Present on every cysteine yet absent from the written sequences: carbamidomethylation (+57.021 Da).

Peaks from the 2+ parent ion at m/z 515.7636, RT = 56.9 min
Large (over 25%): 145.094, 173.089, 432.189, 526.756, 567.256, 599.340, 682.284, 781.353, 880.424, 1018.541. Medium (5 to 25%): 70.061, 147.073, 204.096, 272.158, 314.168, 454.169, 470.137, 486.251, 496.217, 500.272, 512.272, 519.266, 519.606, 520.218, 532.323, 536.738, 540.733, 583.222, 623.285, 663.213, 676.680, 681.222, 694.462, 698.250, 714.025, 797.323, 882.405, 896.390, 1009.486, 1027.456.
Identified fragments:
  145.09 a2
  147.07 y2
  173.09 b2
  204.10 y3
  272.16 b3
  314.17 int. VVD
  432.19 y5
  486.25 b5
  599.34 b6
Candidate sequences:
1) TAVVDIPMGGA | firm
Calculated mass: 1029.5165 Da | Precursor error: -3.7 ppm | Share of listed intensity explained: 33% | Bonds covered: 6 of 10 | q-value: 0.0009 | Species: Cuniculiplasma divulgatum | Peptide ends: one end was not made by the enzyme | Order not shown by the fragments: T1-A2, V4-D5, P7-M8, G10-A11

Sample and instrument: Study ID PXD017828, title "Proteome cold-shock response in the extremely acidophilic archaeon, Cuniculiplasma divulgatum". Sample from Cuniculiplasma divulgatum. Recorded for this sample: strain: S5 (JCM 30642T); material: cells; medium: modified DSMZ medium 88. Digestion: trypsin.